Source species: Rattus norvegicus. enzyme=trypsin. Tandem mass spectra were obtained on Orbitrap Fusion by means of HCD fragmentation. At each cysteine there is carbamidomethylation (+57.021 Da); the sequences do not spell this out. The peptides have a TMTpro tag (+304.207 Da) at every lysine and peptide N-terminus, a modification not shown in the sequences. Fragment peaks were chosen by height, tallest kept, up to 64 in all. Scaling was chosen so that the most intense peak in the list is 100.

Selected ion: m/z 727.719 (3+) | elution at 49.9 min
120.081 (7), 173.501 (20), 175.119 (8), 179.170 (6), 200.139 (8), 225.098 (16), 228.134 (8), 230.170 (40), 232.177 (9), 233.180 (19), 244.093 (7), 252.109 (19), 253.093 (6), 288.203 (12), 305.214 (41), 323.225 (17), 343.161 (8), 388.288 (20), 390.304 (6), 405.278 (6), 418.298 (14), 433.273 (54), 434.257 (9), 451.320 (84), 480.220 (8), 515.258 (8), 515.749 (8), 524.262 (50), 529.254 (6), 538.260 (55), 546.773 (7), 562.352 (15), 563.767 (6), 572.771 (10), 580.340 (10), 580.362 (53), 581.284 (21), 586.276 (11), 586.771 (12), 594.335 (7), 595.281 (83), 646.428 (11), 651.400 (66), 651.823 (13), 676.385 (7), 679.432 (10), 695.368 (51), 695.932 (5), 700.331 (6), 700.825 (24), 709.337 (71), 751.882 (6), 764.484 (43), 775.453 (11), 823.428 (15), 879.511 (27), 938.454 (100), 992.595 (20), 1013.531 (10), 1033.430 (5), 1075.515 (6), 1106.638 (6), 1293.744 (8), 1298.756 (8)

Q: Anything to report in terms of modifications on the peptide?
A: Nope.

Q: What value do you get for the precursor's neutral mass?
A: 2180.135 Da, which is the difference m/z − 1.00728 multiplied by 3.

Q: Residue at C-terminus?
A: K, that is, lysine.

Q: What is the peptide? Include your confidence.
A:
#1 QFDQDHNLDLAEK, 0.99

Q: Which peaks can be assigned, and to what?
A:
ion	m/z
immonium F	120.08
internal NL-CO	200.14
internal DH-CO	225.10
internal NL	228.13
internal DQ	244.09
internal HN	252.11
internal DH	253.09
cleaved tag	305.21
internal NLD	343.16
a1	405.28
b1	433.27
y1	451.32
internal DHNL	480.22
b6-H2O²⁺	529.25
b6²⁺	538.26
y2-H2O	562.35
b2	580.34
y2	580.36
b7-H2O²⁺	586.28
b7-NH3²⁺	586.77
b7²⁺	595.28
y3	651.40
b8²⁺	651.82
b3	695.37
b9-H2O²⁺	700.33
b9-NH3²⁺	700.83
b9²⁺	709.34
y4	764.48
b4	823.43
y5	879.51
b5	938.45
y6	992.60
b6	1075.52
y7	1106.64

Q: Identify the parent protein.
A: Rho GTPase-activating protein 35 (Arhgap35, P81128), residues 1298 to 1310.

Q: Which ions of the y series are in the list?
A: y1, y2, y3, y4, y5, y6 and y7.

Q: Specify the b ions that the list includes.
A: b1, b2, b3, b4, b5, b6, b7, b8 and b9.